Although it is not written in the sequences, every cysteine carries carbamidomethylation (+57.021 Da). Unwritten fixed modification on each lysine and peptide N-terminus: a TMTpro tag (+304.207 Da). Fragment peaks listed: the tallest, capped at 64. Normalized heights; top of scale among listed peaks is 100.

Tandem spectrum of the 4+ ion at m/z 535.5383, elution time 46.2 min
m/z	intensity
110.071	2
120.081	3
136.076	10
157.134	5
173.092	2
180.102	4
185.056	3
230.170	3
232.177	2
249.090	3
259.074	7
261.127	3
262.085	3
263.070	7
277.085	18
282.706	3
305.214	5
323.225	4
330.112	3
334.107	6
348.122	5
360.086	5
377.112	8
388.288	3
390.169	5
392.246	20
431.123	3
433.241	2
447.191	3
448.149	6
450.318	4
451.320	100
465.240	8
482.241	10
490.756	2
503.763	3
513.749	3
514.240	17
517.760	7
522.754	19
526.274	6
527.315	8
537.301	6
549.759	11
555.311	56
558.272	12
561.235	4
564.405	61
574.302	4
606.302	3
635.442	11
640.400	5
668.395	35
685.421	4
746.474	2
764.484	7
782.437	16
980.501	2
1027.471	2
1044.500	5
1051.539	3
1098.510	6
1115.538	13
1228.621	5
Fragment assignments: 451.320 y1 +K, 564.405 y2 +I, 282.706 y2 2+, 635.442 y3 +A, 764.484 y4 +E, 392.246 b1 +S, 555.311 b2 +Y, 668.395 b3 +L, 782.437 b4 +N, 1044.500 b6 +M[+15.9949]D, 1115.538 b7 +A, 1228.621 b8 +I, 746.474 y4-H2O, 537.301 b2-H2O, 980.501 b6-CH4SO, 1027.471 b6-NH3, 1051.539 b7-CH4SO, 1098.510 b7-NH3, 527.315 a2, 640.400 a3, 249.090 int M[+15.9949]E-CO, 259.074 int M[+15.9949]E-H2O, 261.127 int IM[+15.9949], 262.085 int NM[+15.9949], 263.070 int M[+15.9949]D, 277.085 int M[+15.9949]E, 330.112 int M[+15.9949]EA-H2O, 334.107 int M[+15.9949]DA, 348.122 int M[+15.9949]EA, 377.112 int NM[+15.9949]D, 390.169 int IM[+15.9949]E, 447.191 int M[+15.9949]DAI, 448.149 int NM[+15.9949]DA, 136.076 imm. Y, 305.214 cleaved tag
Best candidate: SYLNM[+15.9949]DAIM[+15.9949]EAIK - confident
Precursor error: -0.4 ppm
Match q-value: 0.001
Source protein: Propionyl-CoA carboxylase alpha chain, mitochondrial (Pcca, Q91ZA3)
Observed mass: 2138.124 Da

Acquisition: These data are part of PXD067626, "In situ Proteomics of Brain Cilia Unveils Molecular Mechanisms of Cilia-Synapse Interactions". Sample from Mus musculus. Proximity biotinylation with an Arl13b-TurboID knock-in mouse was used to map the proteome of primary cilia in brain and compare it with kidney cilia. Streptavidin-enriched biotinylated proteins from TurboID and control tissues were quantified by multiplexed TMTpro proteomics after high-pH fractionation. Recorded for this sample: extract: streptavidin-enriched biotinylated proteins; fraction: fraction 6. The proteins underwent trypsin digestion. The method of fragmentation was HCD.